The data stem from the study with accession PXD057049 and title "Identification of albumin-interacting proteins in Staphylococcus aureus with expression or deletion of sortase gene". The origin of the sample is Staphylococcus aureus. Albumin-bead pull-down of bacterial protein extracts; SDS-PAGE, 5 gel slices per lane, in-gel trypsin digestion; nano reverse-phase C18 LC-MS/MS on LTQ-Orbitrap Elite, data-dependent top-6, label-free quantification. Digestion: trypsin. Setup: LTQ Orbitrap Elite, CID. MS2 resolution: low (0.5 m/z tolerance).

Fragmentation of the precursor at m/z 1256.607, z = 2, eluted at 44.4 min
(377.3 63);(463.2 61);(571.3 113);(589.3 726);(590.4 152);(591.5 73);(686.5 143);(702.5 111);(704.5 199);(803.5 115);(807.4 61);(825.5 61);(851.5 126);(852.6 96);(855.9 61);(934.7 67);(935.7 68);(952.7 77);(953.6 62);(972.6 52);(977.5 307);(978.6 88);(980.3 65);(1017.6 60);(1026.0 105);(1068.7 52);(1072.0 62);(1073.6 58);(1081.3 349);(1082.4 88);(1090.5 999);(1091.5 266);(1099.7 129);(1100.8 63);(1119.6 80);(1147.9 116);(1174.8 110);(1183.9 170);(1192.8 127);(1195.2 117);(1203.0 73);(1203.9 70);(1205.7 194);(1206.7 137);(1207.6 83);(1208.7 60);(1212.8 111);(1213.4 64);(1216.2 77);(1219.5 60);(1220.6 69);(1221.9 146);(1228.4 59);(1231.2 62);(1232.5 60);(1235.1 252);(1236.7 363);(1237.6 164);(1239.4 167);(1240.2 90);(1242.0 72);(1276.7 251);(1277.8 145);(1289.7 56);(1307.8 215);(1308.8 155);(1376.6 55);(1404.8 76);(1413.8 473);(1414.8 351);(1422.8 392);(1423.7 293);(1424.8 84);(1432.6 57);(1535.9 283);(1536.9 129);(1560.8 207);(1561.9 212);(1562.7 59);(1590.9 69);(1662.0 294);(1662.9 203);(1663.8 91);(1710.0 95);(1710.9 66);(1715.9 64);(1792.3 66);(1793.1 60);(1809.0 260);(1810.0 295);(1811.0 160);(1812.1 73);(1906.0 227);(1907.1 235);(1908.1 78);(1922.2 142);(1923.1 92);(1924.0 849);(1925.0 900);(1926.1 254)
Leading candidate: AFDEKLFTFHADIC[Propionamide]TLPDTEK
Conf.: 0.90
Backbone bonds with an ion: 15 of 20
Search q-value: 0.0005
Protein's organism: Bos taurus
Neutral mass: 2511.199 Da
Order taken from the database: A1-F2, D3-E4, K5-L6, P17-D18, T19-E20
Fragment matches: 377.3 = y3 | 463.2 = b4 | 571.3 = y5-H2O | 589.3 = y5 | 590.4 = y5 isotope | 686.5 = b6-H2O | 702.5 = y6 | 704.5 = b6 | 803.5 = y7 | 851.5 = b7 | 934.7 = b8-H2O | 935.7 = b8-NH3 | 977.5 = y8 | 978.6 = y8 isotope | 1073.6 = y9-NH3 | 1081.3 = y18-H2O²⁺ | 1090.5 = y18²⁺ or y9 | 1099.7 = b9 | 1100.8 = b9 isotope | 1147.9 = y19²⁺ | 1183.9 = b20²⁺ | 1205.7 = y10 | 1206.7 = y10 isotope | 1236.7 = b10 | 1237.6 = b10 isotope | 1276.7 = y11 | 1277.8 = y11 isotope | 1289.7 = b11-H2O | 1307.8 = b11 | 1308.8 = b11 isotope | 1404.8 = b12-H2O | 1413.8 = y12 | 1414.8 = y12 isotope | 1422.8 = b12 | 1423.7 = b12 isotope | 1535.9 = b13 | 1536.9 = b13 isotope | 1560.8 = y13 | 1561.9 = y13 isotope | 1662.0 = y14 | 1662.9 = y14 isotope | 1710.0 = b14 | 1710.9 = b14 isotope | 1793.1 = b15-H2O | 1809.0 = y15 | 1810.0 = y15 isotope | 1811.0 = b15 | 1812.1 = b15 isotope | 1906.0 = b16-H2O | 1907.1 = b16-H2O isotope | 1924.0 = b16 | 1925.0 = b16 isotope